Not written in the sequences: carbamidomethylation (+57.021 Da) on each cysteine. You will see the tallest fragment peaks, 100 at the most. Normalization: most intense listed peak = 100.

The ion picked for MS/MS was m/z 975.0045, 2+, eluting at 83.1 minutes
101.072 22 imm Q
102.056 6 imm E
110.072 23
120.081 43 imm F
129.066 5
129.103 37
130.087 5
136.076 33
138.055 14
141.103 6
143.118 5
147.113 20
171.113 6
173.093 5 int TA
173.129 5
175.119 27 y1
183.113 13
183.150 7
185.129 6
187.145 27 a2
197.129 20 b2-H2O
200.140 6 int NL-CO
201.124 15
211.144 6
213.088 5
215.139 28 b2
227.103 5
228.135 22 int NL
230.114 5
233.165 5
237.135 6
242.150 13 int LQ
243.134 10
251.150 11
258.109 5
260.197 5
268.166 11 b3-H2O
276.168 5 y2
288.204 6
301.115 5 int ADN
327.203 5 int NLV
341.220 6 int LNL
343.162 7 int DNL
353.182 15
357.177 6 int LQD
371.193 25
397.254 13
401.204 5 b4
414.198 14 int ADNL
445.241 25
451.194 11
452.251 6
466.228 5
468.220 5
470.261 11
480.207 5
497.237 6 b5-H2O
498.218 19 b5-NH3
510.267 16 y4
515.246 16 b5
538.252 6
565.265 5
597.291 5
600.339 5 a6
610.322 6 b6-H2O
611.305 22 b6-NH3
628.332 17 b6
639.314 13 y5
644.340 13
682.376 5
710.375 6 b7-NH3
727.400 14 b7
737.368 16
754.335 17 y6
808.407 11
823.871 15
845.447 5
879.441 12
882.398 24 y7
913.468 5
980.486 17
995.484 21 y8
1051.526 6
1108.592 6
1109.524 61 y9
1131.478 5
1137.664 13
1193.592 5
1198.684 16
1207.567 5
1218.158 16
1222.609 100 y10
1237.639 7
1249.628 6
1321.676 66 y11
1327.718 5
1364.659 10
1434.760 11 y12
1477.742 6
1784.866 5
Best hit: LTADNLVLNLQDESFTR - near certain, 99%
Molecular formula: C84H137N23O30; Monoisotopic mass: 1947.9902 Da; Precursor mass error: +2.2 ppm; Share of listed intensity explained: 54%; Source protein: Prohibitin-2 (PHB2, Q99623); Species: Homo sapiens; Order not shown by the fragments: L1-T2, A3-D4, S14-F15

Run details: The sample is from Homo sapiens. Sample conditions: material: kidney tissue; method: LC-MS/MS, Q Exactive HF. Fragmented using HCD.